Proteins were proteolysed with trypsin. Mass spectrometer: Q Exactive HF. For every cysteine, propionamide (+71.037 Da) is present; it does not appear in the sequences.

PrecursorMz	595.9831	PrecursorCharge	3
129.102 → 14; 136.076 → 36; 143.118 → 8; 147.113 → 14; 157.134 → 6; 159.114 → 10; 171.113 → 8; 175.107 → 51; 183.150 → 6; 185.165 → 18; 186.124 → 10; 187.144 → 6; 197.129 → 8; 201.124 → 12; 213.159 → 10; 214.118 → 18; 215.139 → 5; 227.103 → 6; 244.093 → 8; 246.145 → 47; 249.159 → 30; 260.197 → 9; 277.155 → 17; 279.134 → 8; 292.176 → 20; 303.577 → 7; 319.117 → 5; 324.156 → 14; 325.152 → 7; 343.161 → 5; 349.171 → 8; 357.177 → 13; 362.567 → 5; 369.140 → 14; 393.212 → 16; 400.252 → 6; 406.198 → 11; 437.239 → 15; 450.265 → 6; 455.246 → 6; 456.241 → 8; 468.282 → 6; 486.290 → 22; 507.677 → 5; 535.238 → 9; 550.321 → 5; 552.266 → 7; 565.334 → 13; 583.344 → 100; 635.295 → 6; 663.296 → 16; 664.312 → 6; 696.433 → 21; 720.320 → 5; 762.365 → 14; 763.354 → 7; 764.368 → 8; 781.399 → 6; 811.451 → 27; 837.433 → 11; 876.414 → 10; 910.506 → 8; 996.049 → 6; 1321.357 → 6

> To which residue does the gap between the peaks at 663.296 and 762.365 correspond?
The distance between the peaks is 99.069, which fits the residue mass of valine (V), 99.068.

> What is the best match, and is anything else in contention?
YLEEQVNVDLPPEIK 99%

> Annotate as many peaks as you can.
y1 147.113, y2 260.197, y4 486.290, y5 583.344, y5++ 292.176, y6 696.433, y7 811.451, b2 277.155, b3 406.198, b4 535.238, b5 663.296, b6 762.365, b7 876.414, y1-H2O 129.102, y4-H2O 468.282, y5-H2O 565.334, a2 249.159, VN-CO internal 186.124, VN internal 214.118, PE internal 227.103, PPE internal 324.156, EQV internal 357.177, LPPE internal 437.239, imm. Y 136.076

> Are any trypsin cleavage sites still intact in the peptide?
No, none.

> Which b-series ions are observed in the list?
b2, b3, b4, b5, b6 and b7.

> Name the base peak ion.
Assignment for m/z 583.344: y5, i.e. the last 5 residues (PPEIK), charge 1+.

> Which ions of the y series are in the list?
y1, y2, y4, y5, y6 and y7.